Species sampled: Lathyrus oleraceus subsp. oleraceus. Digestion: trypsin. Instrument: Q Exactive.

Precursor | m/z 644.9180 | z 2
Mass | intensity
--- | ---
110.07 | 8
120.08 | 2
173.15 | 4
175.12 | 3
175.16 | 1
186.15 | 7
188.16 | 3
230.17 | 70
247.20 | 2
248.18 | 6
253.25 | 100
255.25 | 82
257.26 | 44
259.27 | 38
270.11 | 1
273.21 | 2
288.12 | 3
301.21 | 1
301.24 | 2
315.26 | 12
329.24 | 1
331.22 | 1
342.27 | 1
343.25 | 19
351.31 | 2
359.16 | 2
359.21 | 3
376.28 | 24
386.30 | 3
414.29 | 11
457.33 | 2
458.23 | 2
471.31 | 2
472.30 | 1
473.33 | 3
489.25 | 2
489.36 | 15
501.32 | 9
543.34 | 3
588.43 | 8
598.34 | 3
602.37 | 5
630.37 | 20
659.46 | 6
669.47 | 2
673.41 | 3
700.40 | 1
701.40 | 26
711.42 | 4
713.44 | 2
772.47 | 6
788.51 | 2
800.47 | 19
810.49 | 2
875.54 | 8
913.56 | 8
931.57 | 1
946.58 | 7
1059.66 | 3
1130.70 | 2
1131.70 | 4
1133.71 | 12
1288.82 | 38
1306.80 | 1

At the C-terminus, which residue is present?
Lysine [K].

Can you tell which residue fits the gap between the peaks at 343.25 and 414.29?
Between the peaks lies a gap of 71.04, matching alanine (A), for which the residue mass is 71.04.

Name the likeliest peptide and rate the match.
(tmt)-LASEAVIK(tmt) [99%]

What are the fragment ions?
230.17,tag ion
270.11,internal ASE-H2O
288.12,internal ASE
315.26,a_1
343.25,b_1
359.16,internal ASEA
376.28,y_1
386.30,a_2
414.29,b_2
473.33,a_3
489.36,y_2
501.32,b_3
588.43,y_3
602.37,a_4
630.37,b_4
659.46,y_4
673.41,a_5
701.40,b_5
772.47,a_6
788.51,y_5
800.47,b_6
875.54,y_6
913.56,b_7
946.58,y_7
1288.82,precursor

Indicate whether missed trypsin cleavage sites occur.
Zero missed sites.

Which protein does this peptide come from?
Ribosomal protein (KIW84_057210, A0A9D5AKQ6, Pisum sativum), residues 177 to 184; the same sequence is also encoded elsewhere (other genes: 2).